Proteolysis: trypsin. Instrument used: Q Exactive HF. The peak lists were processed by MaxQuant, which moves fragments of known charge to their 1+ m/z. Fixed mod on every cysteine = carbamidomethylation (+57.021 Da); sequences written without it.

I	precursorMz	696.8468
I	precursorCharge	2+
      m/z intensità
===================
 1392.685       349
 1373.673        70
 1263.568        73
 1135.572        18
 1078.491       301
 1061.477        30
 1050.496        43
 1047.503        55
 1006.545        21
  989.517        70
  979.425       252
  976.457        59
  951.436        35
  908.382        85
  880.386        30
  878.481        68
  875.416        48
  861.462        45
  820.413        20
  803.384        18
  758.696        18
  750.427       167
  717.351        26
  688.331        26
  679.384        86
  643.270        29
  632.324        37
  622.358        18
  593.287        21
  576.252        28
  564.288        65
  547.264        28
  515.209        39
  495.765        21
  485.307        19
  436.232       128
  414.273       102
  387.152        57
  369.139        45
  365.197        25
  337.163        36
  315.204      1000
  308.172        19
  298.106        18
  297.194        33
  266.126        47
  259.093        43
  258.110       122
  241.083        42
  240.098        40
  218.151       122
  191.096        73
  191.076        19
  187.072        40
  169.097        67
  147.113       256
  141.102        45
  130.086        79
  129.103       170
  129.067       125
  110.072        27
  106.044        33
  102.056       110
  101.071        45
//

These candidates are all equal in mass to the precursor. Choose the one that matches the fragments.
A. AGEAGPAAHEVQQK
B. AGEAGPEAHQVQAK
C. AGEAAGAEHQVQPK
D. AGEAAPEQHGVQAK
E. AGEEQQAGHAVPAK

E

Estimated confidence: confident, 99%
Ion assignments: [(315.204, "y3"), (1392.685, "precursor"), (1078.491, "b11"), (147.113, "y1"), (979.425, "b10"), (129.103, "y1-18"), (750.427, "y8"), (129.067, "b2"), (258.110, "b3"), (218.151, "y2"), (102.056, "imm. E"), (414.273, "y4"), (679.384, "y7"), (908.382, "b9"), (130.086, "y1-17"), (989.517, "y10-17"), (878.481, "y9"), (169.097, "int(PA)"), (387.152, "b4"), (266.126, "int(AGH)"), (861.462, "y9-17"), (141.102, "int(PA-28)"), (369.139, "b4-18"), (101.071, "a2"), (259.093, "int(EE)"), (1050.496, "a11"), (241.083, "int(EE-18)"), (240.098, "b3-18"), (187.072, "int(GE)"), (515.209, "b5"), (337.163, "int(AGHA)"), (951.436, "a10"), (297.194, "y3-18"), (1061.477, "b11-17"), (643.270, "b6"), (110.072, "imm. H"), (688.331, "precursor-17(2+)"), (365.197, "int(GHAV)"), (1006.545, "y10"), (308.172, "int(HAV)"), (485.307, "y5"), (1135.572, "y11"), (622.358, "y6")]